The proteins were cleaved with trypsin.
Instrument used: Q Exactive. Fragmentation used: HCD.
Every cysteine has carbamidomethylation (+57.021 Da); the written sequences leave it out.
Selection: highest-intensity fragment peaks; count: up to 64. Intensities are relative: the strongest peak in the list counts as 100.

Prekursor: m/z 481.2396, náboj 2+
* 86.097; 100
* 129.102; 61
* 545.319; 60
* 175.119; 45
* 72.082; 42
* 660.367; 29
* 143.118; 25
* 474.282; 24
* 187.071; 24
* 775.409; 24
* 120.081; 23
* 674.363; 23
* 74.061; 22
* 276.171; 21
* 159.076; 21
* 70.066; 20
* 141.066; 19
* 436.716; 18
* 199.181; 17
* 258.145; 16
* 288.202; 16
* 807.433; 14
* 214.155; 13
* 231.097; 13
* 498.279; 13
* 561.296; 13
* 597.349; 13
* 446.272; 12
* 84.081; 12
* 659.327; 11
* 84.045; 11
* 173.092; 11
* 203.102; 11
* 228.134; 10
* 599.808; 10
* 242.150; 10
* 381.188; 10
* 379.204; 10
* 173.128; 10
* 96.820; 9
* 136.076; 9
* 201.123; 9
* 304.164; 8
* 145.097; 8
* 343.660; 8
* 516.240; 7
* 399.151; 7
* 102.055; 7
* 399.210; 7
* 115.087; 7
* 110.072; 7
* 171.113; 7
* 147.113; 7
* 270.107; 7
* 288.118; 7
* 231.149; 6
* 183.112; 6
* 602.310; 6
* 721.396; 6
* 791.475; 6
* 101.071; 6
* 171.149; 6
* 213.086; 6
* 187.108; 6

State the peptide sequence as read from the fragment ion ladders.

The precursor at m/z 481.2396, charge 2+, has a neutral mass of 960.465 Da.

Starting from water plus a proton (19.018), the y series reads from the C-terminus:
y1 175.119: +156.101 = R
y2 288.202: +113.083 = L/I
y3 474.282: +186.080 = W
y4 545.319: +71.037 = A
y5 674.363: +129.044 = E
y6 775.409: +101.046 = T
Subtracting the last y ion from MH+: 186.06 = tentatively W, or A + D, or E + G, order unknown

Reading from the N-terminal end, the b series starts at a proton (1.007):
b? 187.071: +186.064 = tentatively W, or A + D, or E + G, order unknown
b? 288.118: +101.047 = T

From these steps alone: {186.064}TEAWLR. Leu and Ile weigh the same, so both are written L.

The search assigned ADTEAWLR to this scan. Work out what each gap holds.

The gap of 186.064 is AD, calculated 186.064.
Total: 960.466 Da calculated, 960.465 Da from the precursor.

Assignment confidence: near certain
What each peak is: 74.06 is immonium T, 84.05 is immonium E-H2O, 86.10 is immonium L/I, 102.06 is immonium E, 159.08 is a2, 175.12 is y1, 187.07 is b2, 270.11 is b3-H2O, 288.12 is b3, 288.20 is y2, 379.20 is y6-H2O++, 399.15 is b4-H2O, 436.72 is y7-H2O++, 474.28 is y3, 545.32 is y4, 674.36 is y5, 775.41 is y6